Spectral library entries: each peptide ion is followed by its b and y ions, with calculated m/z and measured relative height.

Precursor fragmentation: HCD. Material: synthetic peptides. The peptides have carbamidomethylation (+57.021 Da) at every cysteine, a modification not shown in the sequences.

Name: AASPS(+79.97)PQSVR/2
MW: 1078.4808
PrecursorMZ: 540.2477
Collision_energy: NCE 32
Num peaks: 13
143.081 18 b2
175.119 10 y1
230.114 9 b3
274.187 4 y2
293.669 12 y5++
327.166 1 b4
361.219 12 y3
425.695 100 y7++
469.211 25 y8++
489.278 8 y4
586.331 62 y5
850.382 14 y7
937.414 5 y8

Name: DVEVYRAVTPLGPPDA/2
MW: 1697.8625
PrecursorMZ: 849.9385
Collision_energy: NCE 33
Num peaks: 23
205.082 2 y2
215.103 7 b2
302.135 28 y3
344.145 10 b3
399.187 100 y4
443.214 4 b4
456.209 31 y5
569.293 2 y6
650.848 1 b12++
666.346 32 y7
762.378 7 b6
767.393 14 y8
805.415 4 b15++
833.415 8 b7
932.484 25 b8
1033.531 43 b9
1093.600 5 y11
1130.584 1 b10
1243.668 28 b11
1256.663 12 y12
1300.690 62 b12
1355.732 3 y13
1484.774 2 y14

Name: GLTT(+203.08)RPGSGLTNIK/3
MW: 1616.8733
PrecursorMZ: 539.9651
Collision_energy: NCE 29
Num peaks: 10
147.113 100 y1
171.113 33 b2
260.197 50 y2
272.160 13 b3
374.240 31 y3
475.287 25 y4
521.804 18 y10++
673.867 6 y11++
724.391 60 y12++
886.499 53 y9

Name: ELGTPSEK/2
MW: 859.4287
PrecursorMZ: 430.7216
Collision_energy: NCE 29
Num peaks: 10
147.113 12 y1
230.624 9 y4++
243.134 4 b2
276.155 9 y2
281.148 1 y5++
363.187 12 y3
460.240 100 y4
561.288 6 y5
618.309 44 y6
731.393 3 y7

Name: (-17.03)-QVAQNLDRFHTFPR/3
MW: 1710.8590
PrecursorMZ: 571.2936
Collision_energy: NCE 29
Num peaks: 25
175.119 3 y1
211.108 5 b2
272.172 4 y2
282.145 14 b3
329.177 6 y5++
410.203 6 b4
419.240 8 y3
454.733 3 b8++
480.762 28 y7++
520.288 35 y4
524.246 6 b5
528.267 2 b9++
538.275 30 y8++
594.817 35 y9++
596.797 7 b10++
637.330 3 b6
647.320 7 b11++
651.839 100 y10++
657.347 13 y5
715.868 31 y11++
720.855 2 b12++
751.387 25 y12++
804.415 3 y6
908.458 4 b8
1055.527 8 b9

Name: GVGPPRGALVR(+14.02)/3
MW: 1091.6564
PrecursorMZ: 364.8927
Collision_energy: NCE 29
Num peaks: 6
157.097 6 b2
189.135 10 y1
391.753 14 y7++
440.280 10 y8++
468.791 100 y9++
529.346 4 y5

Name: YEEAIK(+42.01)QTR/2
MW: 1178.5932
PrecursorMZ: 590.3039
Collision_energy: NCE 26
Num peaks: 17
175.119 6 y1
276.167 10 y2
293.113 61 b2
344.211 6 y5++
379.730 3 y6++
404.225 24 y3
422.156 21 b3
444.251 5 y7++
493.193 20 b4
574.331 64 y4
606.277 5 b5
687.415 39 y5
758.452 51 y6
776.383 2 b6
887.495 100 y7
904.441 1 b7
1016.537 16 y8